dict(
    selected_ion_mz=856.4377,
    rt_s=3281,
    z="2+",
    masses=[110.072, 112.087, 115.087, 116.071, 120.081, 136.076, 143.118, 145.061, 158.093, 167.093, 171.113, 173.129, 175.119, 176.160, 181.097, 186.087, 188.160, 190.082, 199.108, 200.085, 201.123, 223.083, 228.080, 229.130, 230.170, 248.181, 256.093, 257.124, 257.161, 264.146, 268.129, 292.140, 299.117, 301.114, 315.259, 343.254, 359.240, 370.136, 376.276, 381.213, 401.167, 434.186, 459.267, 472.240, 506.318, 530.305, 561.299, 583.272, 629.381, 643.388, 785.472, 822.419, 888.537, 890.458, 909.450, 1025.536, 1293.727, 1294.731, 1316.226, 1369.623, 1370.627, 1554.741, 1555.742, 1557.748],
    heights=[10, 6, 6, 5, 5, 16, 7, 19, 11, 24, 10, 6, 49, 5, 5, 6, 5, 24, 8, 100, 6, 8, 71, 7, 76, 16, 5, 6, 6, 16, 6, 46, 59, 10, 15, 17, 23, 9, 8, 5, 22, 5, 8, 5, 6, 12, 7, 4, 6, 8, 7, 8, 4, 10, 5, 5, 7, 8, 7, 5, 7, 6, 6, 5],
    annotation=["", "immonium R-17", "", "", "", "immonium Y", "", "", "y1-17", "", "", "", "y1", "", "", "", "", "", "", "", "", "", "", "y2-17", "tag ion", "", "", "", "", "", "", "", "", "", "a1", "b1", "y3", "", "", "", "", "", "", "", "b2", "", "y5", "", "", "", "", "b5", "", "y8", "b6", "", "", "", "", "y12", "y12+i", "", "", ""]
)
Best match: [TMT6plex]-IYSNDSLESDLAR [99%]
PTMs: a TMT 6/10/11-plex tag on the N-terminus; Explained intensity: 29%; Protein's organism: Synechococcus elongatus; Order not fixed by the main ion series: S3-D5, L7-E8, S9-D10, L11-A12

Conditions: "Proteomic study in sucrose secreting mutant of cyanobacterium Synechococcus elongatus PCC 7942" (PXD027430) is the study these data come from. The origin of the sample is Synechococcus elongatus PCC 7942 = FACHB-805. Conditions of this sample: strain: PCC 7942. Enzyme: trypsin. Data were collected on Q Exactive HF.